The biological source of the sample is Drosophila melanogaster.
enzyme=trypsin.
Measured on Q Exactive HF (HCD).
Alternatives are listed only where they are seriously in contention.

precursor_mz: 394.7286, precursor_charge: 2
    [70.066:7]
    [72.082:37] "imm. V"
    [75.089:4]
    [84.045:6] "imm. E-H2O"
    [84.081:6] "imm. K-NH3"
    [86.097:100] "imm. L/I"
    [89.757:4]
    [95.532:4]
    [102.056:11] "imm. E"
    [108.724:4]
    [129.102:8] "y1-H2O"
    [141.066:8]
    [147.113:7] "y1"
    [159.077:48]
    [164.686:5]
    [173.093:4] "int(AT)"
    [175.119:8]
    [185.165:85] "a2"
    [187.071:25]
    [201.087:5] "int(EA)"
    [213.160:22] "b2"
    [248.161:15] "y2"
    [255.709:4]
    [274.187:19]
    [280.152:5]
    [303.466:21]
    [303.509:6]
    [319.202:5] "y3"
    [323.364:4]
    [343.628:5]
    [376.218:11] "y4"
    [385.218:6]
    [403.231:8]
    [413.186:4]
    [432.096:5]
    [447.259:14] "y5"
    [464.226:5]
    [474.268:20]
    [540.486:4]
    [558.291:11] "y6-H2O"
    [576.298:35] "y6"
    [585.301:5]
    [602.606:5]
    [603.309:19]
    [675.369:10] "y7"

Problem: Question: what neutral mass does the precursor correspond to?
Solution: Multiplying (m/z − 1.00728) by 2 gives a neutral mass of 787.443 Da.

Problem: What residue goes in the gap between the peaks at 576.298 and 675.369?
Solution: A gap of 99.071 fits valine (V), residue mass 99.068.

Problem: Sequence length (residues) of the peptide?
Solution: A total of 8 residues.

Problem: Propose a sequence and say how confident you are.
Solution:
1. LVEAGATK [confident, 99%]

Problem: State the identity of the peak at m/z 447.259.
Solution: The signal at m/z 447.259 corresponds to y5, namely the last 5 residues (AGATK), charge 1+.

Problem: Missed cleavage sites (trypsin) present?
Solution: It has none.

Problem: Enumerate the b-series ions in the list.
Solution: b2.

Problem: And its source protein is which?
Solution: ribose-phosphate diphosphokinase (Prps, Q9VT33), residues 306 to 313 (shared; other genes: 1).